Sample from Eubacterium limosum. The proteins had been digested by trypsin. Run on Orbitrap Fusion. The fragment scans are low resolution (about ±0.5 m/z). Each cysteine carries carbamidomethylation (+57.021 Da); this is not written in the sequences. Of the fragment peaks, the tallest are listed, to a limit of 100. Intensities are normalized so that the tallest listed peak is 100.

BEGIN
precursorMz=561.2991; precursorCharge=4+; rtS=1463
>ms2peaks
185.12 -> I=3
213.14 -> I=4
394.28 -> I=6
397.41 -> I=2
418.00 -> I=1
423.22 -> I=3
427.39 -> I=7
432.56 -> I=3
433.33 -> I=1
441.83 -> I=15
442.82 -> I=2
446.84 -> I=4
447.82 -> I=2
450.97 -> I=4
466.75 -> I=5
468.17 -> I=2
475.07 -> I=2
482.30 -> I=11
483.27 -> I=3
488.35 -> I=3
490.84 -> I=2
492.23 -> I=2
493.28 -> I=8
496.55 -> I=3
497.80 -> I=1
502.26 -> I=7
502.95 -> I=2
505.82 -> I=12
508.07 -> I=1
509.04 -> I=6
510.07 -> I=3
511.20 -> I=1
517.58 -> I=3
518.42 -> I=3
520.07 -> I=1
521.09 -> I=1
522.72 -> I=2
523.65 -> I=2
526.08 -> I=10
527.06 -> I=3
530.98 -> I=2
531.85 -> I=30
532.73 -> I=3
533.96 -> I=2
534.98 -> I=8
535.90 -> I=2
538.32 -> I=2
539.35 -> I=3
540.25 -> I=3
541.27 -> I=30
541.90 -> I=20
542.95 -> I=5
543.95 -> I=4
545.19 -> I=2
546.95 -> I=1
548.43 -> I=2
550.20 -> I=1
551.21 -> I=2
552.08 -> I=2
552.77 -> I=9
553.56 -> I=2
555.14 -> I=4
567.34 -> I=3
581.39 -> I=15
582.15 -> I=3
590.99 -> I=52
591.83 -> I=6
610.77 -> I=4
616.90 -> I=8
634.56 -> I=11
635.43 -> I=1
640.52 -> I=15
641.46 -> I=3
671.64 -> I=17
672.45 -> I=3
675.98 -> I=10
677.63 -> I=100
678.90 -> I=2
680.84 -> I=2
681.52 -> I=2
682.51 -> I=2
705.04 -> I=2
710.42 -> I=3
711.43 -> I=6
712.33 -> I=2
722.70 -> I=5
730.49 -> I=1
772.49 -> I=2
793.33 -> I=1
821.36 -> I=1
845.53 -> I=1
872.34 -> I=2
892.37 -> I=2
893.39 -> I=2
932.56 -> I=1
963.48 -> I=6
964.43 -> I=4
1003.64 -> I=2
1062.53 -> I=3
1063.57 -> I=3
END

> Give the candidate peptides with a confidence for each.
LVEAGHDVAAVVAQPDRPNQR (prob. 99%)

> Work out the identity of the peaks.
185.12: a2, 213.14: b2, 441.83: y7(2+), 482.30: b10(2+), 505.82: y8(2+), 531.85: b11(2+), 541.27: y9(2+), 581.39: b12(2+), 590.99: y10(2+), 616.90: b13(2+), 634.56: y18(3+), 640.52: y11(2+), 675.98: y12(2+), 677.63: y19(3+), 680.84: b14(2+), 711.43: y13(2+), 963.48: b10, 964.43: b10+i, 1062.53: b11